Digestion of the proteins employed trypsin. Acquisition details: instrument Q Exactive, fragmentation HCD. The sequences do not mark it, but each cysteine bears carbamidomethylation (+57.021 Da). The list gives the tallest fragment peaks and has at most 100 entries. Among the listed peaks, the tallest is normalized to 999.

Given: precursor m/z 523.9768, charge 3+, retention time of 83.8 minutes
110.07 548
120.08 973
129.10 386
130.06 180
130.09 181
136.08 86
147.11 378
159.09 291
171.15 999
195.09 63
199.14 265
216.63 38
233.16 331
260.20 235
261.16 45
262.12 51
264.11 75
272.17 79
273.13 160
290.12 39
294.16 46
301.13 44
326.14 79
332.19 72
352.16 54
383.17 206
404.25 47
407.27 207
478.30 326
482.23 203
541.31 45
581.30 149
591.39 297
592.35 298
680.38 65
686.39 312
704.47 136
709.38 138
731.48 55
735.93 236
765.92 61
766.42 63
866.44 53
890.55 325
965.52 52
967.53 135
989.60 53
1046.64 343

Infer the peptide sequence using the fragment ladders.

A precursor at m/z 523.9768 with charge 3+ means a neutral mass of 1568.909 Da.

y ladder (C-terminus first), start = water + proton (19.018):
y1 147.11: +128.09 = K
y2 260.20: +113.09 = L/I
y3 407.27: +147.07 = F
y4 478.30: +71.03 = A
y5 591.39: +113.09 = L/I
y6 704.47: +113.08 = L/I
y7 890.55: +186.08 = W
y8 989.60: +99.05 = V
The whole peptide (MH+) lies 580.32 above the last y ion, matching a gap of unknown composition

Reading from the N-terminal end, the b series starts at a proton (1.007):
b2 199.14: +198.13 = possibly V + V
b? 581.30: +382.16 = a gap of unknown composition
b? 680.38: +99.08 = V
b? 866.44: +186.06 = W

That gives (198.13 Da)(382.16 Da)VWLLAFLK; these steps do not settle the rest. Read L as L or I.

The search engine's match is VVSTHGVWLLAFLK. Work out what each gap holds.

198.13: VV, 198.137 by calculation
382.16: STHG, 382.160 by calculation
Whole peptide: calculated 1568.908 Da, measured 1568.909.

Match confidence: very strong
Peak annotations: 147.11 = y1+, 260.20 = y2+, 407.27 = y3+, 478.30 = y4+, 591.39 = y5+, 704.47 = y6+, 890.55 = y7+, 989.60 = y8+, 1046.64 = y9+, 592.35 = y10++, 686.39 = y12++, 735.93 = y13++, 199.14 = b2+, 581.30 = b6+, 680.38 = b7+, 866.44 = b8+, 129.10 = y1-H2O+, 130.09 = y1-NH3+, 171.15 = a2+, 195.09 = int HG, 233.16 = int FL-CO, 261.16 = int FL, 294.16 = int HGV, 326.14 = int STH, 332.19 = int LAF, 383.17 = int STHG, 110.07 = immonium H, 120.08 = immonium F, 159.09 = immonium W